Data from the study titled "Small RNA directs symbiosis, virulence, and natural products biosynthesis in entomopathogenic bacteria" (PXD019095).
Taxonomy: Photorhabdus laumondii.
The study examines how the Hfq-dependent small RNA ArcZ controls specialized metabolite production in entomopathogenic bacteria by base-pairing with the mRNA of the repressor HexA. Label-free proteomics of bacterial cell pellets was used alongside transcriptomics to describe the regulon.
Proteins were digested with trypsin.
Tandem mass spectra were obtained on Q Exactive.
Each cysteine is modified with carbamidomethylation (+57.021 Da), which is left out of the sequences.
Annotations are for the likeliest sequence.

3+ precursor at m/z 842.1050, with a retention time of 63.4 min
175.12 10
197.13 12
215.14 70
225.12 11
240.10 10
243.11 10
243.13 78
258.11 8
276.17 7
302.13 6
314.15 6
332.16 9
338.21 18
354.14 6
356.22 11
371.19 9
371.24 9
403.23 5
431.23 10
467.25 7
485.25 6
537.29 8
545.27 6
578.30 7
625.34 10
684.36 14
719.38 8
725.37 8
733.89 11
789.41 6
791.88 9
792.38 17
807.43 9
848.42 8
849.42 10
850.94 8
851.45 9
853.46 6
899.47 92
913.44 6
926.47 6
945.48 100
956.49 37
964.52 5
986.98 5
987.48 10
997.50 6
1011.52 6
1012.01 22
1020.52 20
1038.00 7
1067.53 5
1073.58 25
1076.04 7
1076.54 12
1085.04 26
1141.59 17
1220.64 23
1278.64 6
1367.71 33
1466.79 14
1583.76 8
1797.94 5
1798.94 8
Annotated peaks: [(175.12, "y1"), (197.13, "int PV"), (215.14, "a2"), (225.12, "b2-18"), (240.10, "int EQ-18"), (243.11, "int QN"), (243.13, "b2"), (258.11, "int EQ"), (276.17, "int FK"), (314.15, "int PSF-18"), (332.16, "int PSF"), (338.21, "b3-18"), (356.22, "b3"), (371.19, "int LEQ"), (371.24, "y3"), (431.23, "int PSFV"), (467.25, "b4-18"), (537.29, "y9^2"), (578.30, "int PSFVF"), (684.36, "y11^2"), (719.38, "y6"), (725.37, "int PSFVFF"), (733.89, "y12^2"), (807.43, "y13^2"), (848.42, "y7"), (850.94, "y14^2"), (851.45, "y14^2 M+1"), (899.47, "y15^2"), (945.48, "y8"), (956.49, "y16^2"), (1011.52, "y17-18^2"), (1012.01, "y17-17^2"), (1020.52, "y17^2"), (1073.58, "y9"), (1076.04, "y18-18^2"), (1076.54, "y18-17^2"), (1085.04, "y18^2"), (1141.59, "y19^2"), (1220.64, "y10"), (1367.71, "y11"), (1466.79, "y12"), (1797.94, "y15"), (1798.94, "y15 M+1")]
Candidate peptides: {"ELLEQNPSFVFFKPENYAPVR": 0.99}
Mods: none
Formula: C119H174N28O33
Bonds covered: 16 of 20
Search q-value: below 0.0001
Protein's organism: Photorhabdus laumondii
Measured neutral mass: 2523.293 Da
Residues the ladder does not order: E1-L2, N16-A18, P19-V20